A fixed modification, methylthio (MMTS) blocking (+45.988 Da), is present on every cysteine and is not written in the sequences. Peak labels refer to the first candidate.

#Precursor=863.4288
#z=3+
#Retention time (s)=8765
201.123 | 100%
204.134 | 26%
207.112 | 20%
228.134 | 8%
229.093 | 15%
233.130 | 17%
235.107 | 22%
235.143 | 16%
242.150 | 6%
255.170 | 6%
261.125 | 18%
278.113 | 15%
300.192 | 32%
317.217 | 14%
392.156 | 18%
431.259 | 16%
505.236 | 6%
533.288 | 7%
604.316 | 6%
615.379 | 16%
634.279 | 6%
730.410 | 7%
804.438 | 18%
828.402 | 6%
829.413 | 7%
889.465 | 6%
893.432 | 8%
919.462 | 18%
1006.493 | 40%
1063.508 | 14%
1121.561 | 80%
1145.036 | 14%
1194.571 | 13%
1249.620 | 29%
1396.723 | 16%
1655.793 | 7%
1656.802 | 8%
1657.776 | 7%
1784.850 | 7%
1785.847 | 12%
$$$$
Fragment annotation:
204.134,y2+ +GK
317.217,y3+ +I
431.259,y4+ +N
615.379,y6+ +AL
730.410,y7+ +D
1121.561,y10+ +PYM
1396.723,y12+ +FK
1655.793,y15+ +GSD
828.402,y15++
1784.850,y16+ +E
1006.493,y18++ +NI
1063.508,y19++ +N
1145.036,y20++ +Y
1194.571,y21++ +V
201.123,b2+ +SI
300.192,b3+ +V
228.134,internal NI
229.093,internal NN
233.130,internal PY-CO
261.125,internal PY
278.113,internal YN
392.156,internal YNN
505.236,internal YNNI
1656.802,y15+ iso1
1785.847,y16+ iso1
Best match: SIVYNNIEGSDFKPYMDALNIGK
Confidence: confident
Calculated mass: 2587.2628 Da; Precursor mass error: +0.7 ppm; Explained intensity: 74%; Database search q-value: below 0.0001; Observed mass: 2587.265 Da; Order not fixed by the main ion series: S1-I2, N6-I7, G9-D11, F12-K13, P14-M16, A18-L19, G22-K23

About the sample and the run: The analysed material came from Saccharomyces cerevisiae. Sample details: material: whole cell lysate, affinity pulldown eluate; medium: YPD; time: mid-exponential phase. The digest was prepared with trypsin. Tandem mass spectra were obtained on Q Exactive.